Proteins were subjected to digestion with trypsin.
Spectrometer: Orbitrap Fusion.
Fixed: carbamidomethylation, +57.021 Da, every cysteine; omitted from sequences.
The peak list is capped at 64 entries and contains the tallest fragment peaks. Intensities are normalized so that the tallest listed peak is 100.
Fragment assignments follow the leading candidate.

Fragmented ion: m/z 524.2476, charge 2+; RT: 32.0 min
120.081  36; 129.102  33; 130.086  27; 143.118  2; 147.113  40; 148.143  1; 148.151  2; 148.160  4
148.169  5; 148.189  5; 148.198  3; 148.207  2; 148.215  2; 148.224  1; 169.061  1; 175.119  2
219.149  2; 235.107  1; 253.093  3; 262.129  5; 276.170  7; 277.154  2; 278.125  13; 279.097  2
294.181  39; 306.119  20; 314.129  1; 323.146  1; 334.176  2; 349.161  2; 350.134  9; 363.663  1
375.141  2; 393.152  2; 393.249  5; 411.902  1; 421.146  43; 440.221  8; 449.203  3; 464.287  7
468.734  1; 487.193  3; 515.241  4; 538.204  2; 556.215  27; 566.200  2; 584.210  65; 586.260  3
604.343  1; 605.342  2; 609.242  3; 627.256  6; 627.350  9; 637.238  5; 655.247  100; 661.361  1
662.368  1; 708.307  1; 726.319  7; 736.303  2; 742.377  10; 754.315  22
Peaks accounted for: 147.11 is y1; 294.18 is y2; 393.25 is y3; 464.29 is y4; 627.35 is y5; 742.38 is y6; 440.22 is y7++; 468.73 is y8++; 169.06 is b2; 306.12 is b3; 421.15 is b4; 584.21 is b5; 655.25 is b6; 754.32 is b7; 129.10 is y1-H2O; 130.09 is y1-NH3; 276.17 is y2-H2O; 277.15 is y2-NH3; 566.20 is b5-H2O; 637.24 is b6-H2O; 736.30 is b7-H2O; 278.13 is a3; 393.15 is a4; 556.22 is a5; 627.26 is a6; 726.32 is a7; 515.24 is precursor-H2O++; 235.11 is int YA; 253.09 is int HD; 279.10 is int DY; 334.18 is int YAV; 350.13 is int DYA; 449.20 is int DYAV; 487.19 is int HDYA; 120.08 is Imm-F
Plausible peptides:
1. (pyro)-QGHDYAVFK - 99%
Theoretical neutral mass: 1046.4821 Da
Bond coverage: 8 of 8